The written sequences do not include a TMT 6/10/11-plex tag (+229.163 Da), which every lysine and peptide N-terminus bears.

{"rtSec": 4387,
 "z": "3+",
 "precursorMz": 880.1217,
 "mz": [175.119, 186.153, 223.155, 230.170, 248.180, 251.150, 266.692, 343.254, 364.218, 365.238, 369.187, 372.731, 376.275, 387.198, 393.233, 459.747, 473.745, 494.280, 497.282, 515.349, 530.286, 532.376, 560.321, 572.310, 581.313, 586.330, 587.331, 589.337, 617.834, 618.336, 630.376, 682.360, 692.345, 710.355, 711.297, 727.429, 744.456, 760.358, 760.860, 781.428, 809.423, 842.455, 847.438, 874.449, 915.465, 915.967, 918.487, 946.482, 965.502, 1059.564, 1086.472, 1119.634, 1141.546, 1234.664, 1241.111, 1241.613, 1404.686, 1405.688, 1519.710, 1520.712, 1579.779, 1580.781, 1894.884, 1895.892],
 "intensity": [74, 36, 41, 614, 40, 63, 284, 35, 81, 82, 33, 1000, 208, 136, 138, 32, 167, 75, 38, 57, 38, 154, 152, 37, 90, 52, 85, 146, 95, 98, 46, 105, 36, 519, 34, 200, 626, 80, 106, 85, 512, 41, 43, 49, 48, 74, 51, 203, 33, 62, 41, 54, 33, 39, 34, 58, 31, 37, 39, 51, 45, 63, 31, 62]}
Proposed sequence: YTSEVHLTEDDLFDPDRK (prob. 0.99)
Mods: only the fixed ones
Molecular formula: C111[13C]8H182N26[15N]2O39
Theoretical neutral mass: 2637.3328 Da
Backbone bonds with an ion: 12 of 17
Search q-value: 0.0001
Neutral mass: 2637.343 Da
Matched peaks:
223.155	internal HL-CO
230.170	tag ion
251.150	internal HL
266.692	y2++
364.218	y4-NH3++
365.238	a1
369.187	internal PDR
372.731	y4++
376.275	y1
393.233	b1
473.745	b6++
494.280	b2
515.349	y2-NH3
530.286	b7++
532.376	y2
560.321	y7++
581.313	b3
617.834	y8++
618.336	y8++ M+1
630.376	y3-NH3
682.360	a4
692.345	b4-H2O
710.355	b4
727.429	y4-NH3
744.456	y4
760.358	b11++
760.860	b11++ M+1
781.428	a5
809.423	b5
842.455	y5-NH3
874.449	parent-NH3+++
915.465	y13++
915.967	y13++ M+1
918.487	a6
946.482	b6
1059.564	b7
1119.634	y7
1234.664	y8
1404.686	b10
1405.688	b10 M+1
1519.710	b11
1520.712	b11 M+1
1579.779	y11
1580.781	y11 M+1
1894.884	b14
1895.892	b14 M+1

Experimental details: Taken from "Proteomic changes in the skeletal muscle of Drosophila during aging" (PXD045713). The specimen is from Drosophila melanogaster. Sample details: run type: fraction series; strain: w1118; material: thorax (skeletal muscle), male; mixed conditions: age 1 week and 8 weeks; fraction: 6. The digest was prepared with trypsin. Fragmentation was carried out by HCD, with Orbitrap Fusion as the instrument.